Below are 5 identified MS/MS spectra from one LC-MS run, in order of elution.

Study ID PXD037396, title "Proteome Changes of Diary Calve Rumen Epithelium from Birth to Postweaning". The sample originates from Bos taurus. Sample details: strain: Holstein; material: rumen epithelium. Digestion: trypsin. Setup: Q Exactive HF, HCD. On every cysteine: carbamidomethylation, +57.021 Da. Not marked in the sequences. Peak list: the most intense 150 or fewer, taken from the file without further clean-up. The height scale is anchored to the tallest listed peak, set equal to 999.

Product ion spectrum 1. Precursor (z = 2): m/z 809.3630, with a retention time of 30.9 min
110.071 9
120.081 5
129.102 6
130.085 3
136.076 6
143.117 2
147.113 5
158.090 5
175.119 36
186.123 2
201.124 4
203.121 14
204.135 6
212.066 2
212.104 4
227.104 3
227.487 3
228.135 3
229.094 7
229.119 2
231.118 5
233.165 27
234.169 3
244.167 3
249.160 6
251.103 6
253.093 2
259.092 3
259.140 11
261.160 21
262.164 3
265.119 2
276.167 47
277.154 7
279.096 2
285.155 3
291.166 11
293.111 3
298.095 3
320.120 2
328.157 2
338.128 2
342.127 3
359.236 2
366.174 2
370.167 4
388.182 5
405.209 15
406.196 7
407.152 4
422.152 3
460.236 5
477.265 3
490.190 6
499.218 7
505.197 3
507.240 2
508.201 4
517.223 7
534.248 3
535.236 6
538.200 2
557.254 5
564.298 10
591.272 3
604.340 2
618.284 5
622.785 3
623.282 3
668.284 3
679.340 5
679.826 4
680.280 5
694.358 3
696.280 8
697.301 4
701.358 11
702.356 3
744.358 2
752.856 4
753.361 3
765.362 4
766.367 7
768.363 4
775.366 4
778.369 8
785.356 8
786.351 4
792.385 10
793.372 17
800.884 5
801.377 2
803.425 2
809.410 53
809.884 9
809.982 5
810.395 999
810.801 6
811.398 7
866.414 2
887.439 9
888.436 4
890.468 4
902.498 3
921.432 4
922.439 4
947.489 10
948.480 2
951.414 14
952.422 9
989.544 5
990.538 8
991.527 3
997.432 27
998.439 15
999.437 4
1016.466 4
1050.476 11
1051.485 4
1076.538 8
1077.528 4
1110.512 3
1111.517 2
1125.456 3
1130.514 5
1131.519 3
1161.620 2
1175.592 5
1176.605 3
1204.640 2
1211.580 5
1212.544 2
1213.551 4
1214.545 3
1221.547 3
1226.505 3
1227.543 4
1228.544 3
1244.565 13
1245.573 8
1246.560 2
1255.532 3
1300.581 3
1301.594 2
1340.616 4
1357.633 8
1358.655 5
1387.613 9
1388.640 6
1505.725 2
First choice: DYQTLPDGHMPGMR - very high
Modifications: none; Monoisotopic mass: 1616.7075 Da; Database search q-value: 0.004; Protein match: Actin binding LIM protein 1 (ABLIM1, A0A3Q1MQ81)
Ion assignments:
imm. H	110.071
imm. Y	136.076
y1-NH3	158.090
y1	175.119
a2	251.103
b2	279.096
b3	407.152
y4	460.236
b4-H2O	490.190
y9++	499.218
b4	508.201
y5	591.272
y7	785.356
y9	997.432
y9 isotope	998.439
y9 2nd isotope	999.437
y10	1110.512
y10 isotope	1111.517
y11	1211.580
a11	1227.543
a11 isotope	1228.544
b11	1255.532

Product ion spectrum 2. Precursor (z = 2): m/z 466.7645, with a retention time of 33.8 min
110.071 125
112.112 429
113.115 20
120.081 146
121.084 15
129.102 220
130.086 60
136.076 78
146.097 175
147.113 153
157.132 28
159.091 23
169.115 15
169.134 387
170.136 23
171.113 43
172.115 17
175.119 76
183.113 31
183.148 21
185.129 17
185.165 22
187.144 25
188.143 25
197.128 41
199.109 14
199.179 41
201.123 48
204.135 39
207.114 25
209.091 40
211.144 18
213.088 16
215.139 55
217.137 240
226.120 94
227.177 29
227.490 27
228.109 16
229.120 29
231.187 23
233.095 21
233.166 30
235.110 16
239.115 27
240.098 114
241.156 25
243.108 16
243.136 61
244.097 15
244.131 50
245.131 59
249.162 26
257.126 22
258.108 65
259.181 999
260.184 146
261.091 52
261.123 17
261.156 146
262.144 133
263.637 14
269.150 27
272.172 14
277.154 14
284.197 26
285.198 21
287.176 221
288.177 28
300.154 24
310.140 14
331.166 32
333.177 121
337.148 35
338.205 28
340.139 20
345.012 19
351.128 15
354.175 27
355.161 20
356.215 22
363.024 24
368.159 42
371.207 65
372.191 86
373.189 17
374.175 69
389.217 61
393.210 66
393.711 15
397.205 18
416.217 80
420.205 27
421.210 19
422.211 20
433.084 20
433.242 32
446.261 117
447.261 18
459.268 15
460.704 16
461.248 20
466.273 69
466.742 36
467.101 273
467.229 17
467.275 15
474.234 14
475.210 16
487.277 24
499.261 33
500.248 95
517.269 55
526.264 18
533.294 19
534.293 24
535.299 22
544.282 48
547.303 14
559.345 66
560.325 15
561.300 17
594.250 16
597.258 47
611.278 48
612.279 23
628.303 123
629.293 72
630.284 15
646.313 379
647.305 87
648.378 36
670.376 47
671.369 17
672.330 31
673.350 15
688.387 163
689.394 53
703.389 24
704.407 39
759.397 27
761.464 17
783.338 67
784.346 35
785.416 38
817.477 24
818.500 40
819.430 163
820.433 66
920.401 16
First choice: LMEILADK - high
Modifications: none; Monoisotopic mass: 931.5049 Da; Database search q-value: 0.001; Protein match: Ribosome binding protein 1 (RRBP1, F1MDC1)
Ion assignments:
y1-H2O	129.102
y1-NH3	130.086
y1	147.113
a2	217.137
y2-H2O	244.131
b2	245.131
y3	333.177
b3	374.175
y4	446.261
y4 isotope	447.261
y5	559.345
y6-H2O	670.376
y6	688.387
y6 isotope	689.394
y7	819.430
y7 isotope	820.433

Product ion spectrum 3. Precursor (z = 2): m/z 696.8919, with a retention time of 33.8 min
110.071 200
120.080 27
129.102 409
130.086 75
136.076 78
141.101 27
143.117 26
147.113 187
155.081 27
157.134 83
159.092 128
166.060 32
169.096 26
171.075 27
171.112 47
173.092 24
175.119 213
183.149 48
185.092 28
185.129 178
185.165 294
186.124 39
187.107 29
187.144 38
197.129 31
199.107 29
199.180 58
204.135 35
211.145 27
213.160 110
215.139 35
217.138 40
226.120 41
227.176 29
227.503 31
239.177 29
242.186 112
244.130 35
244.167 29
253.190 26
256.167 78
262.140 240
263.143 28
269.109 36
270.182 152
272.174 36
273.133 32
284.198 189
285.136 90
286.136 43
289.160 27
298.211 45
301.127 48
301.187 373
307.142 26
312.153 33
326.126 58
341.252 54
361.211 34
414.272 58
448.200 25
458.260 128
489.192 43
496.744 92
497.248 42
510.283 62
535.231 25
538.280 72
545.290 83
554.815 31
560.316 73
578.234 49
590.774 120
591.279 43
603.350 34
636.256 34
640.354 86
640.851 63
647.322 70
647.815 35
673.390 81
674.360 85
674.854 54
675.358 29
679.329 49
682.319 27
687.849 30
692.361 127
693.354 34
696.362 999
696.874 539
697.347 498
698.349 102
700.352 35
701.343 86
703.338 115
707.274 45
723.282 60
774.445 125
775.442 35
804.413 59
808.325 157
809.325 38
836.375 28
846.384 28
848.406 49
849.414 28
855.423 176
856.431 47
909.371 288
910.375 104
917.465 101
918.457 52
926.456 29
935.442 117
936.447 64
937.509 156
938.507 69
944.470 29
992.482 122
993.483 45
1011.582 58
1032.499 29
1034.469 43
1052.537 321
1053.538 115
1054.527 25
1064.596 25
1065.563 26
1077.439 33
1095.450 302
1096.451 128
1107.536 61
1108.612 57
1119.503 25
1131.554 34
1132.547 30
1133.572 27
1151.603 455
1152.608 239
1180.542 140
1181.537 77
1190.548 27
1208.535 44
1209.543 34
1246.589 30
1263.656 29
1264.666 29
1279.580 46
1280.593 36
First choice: IKVDYTLSIANR - very high
Modifications: none; Monoisotopic mass: 1391.7773 Da; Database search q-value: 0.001; Protein match: Serpin family B member 12 (SERPINB12, E1BDF5)
Ion assignments:
imm. Y	136.076
y1	175.119
b2	242.186
y2	289.160
b3	341.252
y5	560.316
y11++	640.354
y11++ isotope	640.851
y7	774.445
y7 isotope	775.442
y8	937.509
y8 isotope	938.507
y9	1052.537
y9 isotope	1053.538
y10	1151.603
y10 isotope	1152.608

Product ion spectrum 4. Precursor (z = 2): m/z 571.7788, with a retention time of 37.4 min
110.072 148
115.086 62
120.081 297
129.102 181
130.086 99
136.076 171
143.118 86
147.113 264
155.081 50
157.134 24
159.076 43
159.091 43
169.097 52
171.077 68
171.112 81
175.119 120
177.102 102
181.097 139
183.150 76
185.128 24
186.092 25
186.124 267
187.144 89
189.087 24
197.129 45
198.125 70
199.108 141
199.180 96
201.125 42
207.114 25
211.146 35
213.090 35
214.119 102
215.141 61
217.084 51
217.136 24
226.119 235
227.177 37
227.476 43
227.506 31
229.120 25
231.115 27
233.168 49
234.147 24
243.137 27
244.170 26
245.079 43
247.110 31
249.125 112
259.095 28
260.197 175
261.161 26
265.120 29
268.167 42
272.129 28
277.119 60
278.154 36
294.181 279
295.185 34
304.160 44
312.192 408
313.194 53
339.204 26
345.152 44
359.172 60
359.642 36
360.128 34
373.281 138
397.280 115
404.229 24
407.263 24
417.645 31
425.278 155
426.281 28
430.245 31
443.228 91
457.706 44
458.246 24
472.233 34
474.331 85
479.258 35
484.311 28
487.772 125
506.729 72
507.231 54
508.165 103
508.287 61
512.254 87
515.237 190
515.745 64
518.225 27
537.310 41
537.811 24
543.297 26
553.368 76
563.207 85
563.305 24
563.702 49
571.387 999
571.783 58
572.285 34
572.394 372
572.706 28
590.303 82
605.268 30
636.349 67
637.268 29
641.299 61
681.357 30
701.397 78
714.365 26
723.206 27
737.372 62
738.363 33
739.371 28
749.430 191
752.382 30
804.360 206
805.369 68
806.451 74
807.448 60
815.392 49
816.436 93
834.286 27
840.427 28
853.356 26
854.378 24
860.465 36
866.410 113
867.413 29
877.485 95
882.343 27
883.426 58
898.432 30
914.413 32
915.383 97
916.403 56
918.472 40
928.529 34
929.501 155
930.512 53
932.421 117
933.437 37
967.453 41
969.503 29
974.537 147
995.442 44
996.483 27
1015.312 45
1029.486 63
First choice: LPQYESFMK - very high
Modifications: none; Monoisotopic mass: 1141.5478 Da; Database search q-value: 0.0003; Protein match: Tissue alpha-L-fucosidase (FUCA1, Q2KIM0)
Ion assignments:
imm. F	120.081
y1-H2O	129.102
y1-NH3	130.086
imm. Y	136.076
y1	147.113
a2	183.150
b2	211.146
y2	278.154
b3	339.204
y7-H2O++	457.706
y8-NH3++	506.729
y8-NH3++ isotope	507.231
y4	512.254
y8++	515.237
PQYE internal	518.225
precursor++	571.783
precursor++ isotope	572.285
y5	641.299
y6	804.360
y6 isotope	805.369
y7-H2O	914.413
y7-NH3	915.383
y7	932.421
y8	1029.486

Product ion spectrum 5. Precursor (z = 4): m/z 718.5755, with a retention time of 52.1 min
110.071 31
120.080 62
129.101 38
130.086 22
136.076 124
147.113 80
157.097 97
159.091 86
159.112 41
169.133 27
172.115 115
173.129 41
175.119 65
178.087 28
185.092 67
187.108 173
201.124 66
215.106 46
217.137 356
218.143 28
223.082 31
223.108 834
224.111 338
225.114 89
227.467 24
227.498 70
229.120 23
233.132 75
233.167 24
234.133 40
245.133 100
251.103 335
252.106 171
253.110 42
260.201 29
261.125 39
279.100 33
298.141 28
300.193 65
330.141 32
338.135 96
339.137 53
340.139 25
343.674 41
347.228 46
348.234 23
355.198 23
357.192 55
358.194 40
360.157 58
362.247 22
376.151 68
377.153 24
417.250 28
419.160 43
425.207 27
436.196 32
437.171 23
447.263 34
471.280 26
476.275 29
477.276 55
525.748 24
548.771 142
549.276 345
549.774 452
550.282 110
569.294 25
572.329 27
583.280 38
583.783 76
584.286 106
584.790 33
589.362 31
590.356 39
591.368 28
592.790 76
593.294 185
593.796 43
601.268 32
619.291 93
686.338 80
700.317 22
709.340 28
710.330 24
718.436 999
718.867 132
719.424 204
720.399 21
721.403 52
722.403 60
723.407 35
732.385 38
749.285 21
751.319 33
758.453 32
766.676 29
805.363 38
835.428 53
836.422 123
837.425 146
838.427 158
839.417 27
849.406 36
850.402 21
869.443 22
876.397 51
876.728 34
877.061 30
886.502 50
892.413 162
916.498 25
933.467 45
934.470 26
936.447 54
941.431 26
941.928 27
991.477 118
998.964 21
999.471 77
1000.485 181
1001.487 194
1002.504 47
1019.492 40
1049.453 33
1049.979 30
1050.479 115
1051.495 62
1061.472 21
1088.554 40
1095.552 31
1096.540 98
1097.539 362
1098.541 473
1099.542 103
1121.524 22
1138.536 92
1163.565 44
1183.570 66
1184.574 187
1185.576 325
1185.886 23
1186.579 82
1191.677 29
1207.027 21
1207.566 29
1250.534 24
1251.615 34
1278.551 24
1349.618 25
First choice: MIDVDSLTDKECDWLNSYHLTCR - very high
Modifications: only the fixed ones; Monoisotopic mass: 2870.2674 Da; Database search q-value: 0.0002; Protein match: Xaa-Pro aminopeptidase 1 (XPNPEP1, Q1JPJ2)
Ion assignments:
imm. H	110.071
imm. Y	136.076
imm. W	159.091
y1	175.119
a2	217.137
b2	245.133
y5++	343.674
b3	360.157
y6++	425.207
y3	436.196
y8++	525.748
y4	549.276
y4 isotope	550.282
y5	686.338
y18+++	766.676
y6	849.406
y6 isotope	850.402
y21+++	876.397
y21+++ isotope	876.728
y21+++ 2nd isotope	877.061
y7	936.447
y14++	941.431
y14++ isotope	941.928
y16++	1049.453
y8	1050.479
y9	1163.565
y19++	1207.027
y10	1349.618
Further peaks fit a co-eluting peptide: SVLFVCLGNICR, 2+, precursor 719.38. Ions: b2 187.108, b3 300.193, b4 447.263, y6 732.385, y7 892.413, y8 991.477